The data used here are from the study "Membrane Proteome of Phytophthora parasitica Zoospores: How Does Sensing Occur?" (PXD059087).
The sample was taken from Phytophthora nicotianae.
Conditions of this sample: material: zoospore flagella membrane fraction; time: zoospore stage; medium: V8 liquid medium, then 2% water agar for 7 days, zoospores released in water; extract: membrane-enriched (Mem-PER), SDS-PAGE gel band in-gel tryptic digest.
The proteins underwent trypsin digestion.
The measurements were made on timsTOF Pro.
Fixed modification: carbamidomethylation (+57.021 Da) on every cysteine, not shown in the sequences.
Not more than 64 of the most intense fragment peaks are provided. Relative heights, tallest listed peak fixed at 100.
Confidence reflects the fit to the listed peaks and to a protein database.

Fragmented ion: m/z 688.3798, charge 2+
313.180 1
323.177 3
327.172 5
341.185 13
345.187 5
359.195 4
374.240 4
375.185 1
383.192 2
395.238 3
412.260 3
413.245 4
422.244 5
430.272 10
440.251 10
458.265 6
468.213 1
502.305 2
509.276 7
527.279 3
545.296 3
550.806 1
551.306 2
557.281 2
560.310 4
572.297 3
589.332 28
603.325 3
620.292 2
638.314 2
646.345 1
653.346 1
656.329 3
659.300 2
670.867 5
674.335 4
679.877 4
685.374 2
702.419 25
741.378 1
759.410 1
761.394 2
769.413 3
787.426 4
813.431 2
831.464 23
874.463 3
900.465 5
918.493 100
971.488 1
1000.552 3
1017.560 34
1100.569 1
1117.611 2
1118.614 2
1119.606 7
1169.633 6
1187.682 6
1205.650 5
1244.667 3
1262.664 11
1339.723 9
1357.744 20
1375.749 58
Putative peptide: LGSTVSEISQNLK
Confidence: 0.99
Precursor error: +7.0 ppm; Share of listed intensity explained: 76%; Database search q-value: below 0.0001; Protein match: Isochorismatase domain-containing protein 2 (AM587_10016000, W2H6G6); Protein's organism: Phytophthora nicotianae; Residues the ladder does not order: N11-K13
Explained peaks: 374.24 y3, 502.31 y4, 589.33 y5, 702.42 y6, 831.46 y7, 918.49 y8, 1017.56 y9, 1118.61 y10, 1205.65 y11, 603.33 y11++, 1262.66 y12, 359.20 b4, 458.27 b5, 545.30 b6, 674.34 b7, 787.43 b8, 874.46 b9, 572.30 y5-NH3, 1000.55 y9-NH3, 550.81 y10-H2O++, 551.31 y10-NH3++, 1244.67 y12-H2O, 341.19 b4-H2O, 440.25 b5-H2O, 527.28 b6-H2O, 656.33 b7-H2O, 769.41 b8-H2O, 430.27 a5, 646.35 a7, 679.88 precursor-NH3++, 1375.75 precursor